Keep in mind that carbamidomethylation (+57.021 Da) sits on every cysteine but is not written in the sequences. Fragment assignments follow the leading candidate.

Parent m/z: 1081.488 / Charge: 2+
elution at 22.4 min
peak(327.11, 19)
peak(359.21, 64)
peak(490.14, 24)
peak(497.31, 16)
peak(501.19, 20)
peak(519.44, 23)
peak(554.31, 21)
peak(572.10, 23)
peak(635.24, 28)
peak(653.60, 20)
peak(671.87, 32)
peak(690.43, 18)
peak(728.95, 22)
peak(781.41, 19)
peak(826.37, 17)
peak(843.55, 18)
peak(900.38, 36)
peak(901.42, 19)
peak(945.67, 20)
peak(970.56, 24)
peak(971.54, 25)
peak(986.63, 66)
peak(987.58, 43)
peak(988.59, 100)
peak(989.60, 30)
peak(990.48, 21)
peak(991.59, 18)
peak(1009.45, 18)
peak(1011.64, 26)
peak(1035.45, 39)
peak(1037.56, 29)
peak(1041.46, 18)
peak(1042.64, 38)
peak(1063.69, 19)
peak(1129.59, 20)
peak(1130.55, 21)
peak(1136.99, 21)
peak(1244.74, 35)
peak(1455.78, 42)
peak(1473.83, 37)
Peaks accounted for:
ion	m/z
y3 +PSR	359.21
y8	843.55
y9 +G	900.38
y10 +A	971.54
y11 +A	1042.64
y12 +S	1129.59
y13 +N[Deamidated]	1244.74
y15 +QT	1473.83
y21²⁺	1009.45
y8-NH3	826.37
b7-H2O	572.10
Call: GSTGADTVQTN[Deamidated]SAAGGNANQPSR
Conf.: more likely than not
Alternative assignments: GSTGADTVQ[Deamidated]TNSAAGGNANQPSR, less likely
Protein's organism: Methylorubrum extorquens | Precursor neutral mass: 2160.961 Da

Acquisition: Species: Methylorubrum extorquens PA1. The sample: strain: PA1; material: bacterial cells. Peptides were produced with trypsin as the protease. For these measurements the instrument was Orbitrap Fusion and fragmentation was done by HCD. Fragments were measured at unit resolution, so match them within 0.5 m/z.